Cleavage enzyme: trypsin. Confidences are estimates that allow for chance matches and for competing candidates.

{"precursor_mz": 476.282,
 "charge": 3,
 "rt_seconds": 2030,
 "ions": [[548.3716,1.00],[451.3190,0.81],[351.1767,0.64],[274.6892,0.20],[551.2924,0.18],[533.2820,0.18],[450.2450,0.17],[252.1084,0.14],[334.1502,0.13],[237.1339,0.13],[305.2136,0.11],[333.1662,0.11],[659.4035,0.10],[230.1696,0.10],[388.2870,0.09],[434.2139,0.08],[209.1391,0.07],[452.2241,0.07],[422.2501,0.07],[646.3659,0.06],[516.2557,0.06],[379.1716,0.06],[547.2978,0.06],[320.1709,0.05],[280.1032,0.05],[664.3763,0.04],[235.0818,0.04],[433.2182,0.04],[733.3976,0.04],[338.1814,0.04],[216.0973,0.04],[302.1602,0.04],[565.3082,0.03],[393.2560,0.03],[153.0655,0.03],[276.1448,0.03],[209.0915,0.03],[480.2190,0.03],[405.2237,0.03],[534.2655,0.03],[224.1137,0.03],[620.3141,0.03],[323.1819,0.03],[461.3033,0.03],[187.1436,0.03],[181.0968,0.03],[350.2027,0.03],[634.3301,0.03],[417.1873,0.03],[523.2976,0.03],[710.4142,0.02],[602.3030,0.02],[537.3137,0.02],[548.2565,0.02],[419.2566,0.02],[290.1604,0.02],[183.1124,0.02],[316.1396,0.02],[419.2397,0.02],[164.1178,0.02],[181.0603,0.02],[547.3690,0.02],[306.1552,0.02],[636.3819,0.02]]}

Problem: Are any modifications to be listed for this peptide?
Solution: Yes. On the peptide: a TMTpro tag on K10.

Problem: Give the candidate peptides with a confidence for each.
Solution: VNHVTLSQPK[+304.2071]
How sure: near certain, 99%

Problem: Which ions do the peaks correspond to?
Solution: int. HV-CO 209.1391 | int. SQ 216.0973 | int. NH-CO 224.1137 | int. HV 237.1339 | int. NH 252.1084 | y2^2 274.6892 | cleaved tag 305.2136 | int. HVT-H2O 320.1709 | a3 323.1819 | b3-H2O 333.1662 | b3-NH3 334.1502 | int. HVT 338.1814 | b3 351.1767 | a4 422.2501 | b4-NH3 433.2182 | b4 450.2450 | y1 451.3190 | int. NHVT 452.2241 | a5 523.2976 | b5-H2O 533.2820 | b5-NH3 534.2655 | y2 548.3716 | b5 551.2924 | a6 636.3819 | b6-H2O 646.3659 | y3-NH3 659.4035 | b6 664.3763 | b7-H2O 733.3976

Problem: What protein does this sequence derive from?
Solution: Beta-2-microglobulin (B2M, P61769), residues 102 to 111.

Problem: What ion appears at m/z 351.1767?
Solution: Assignment for m/z 351.1767: b3, i.e. the first 3 residues (VNH), charge 1+.

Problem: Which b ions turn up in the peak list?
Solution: b3, b4, b5 and b6.

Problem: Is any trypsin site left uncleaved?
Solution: Missed sites: 0.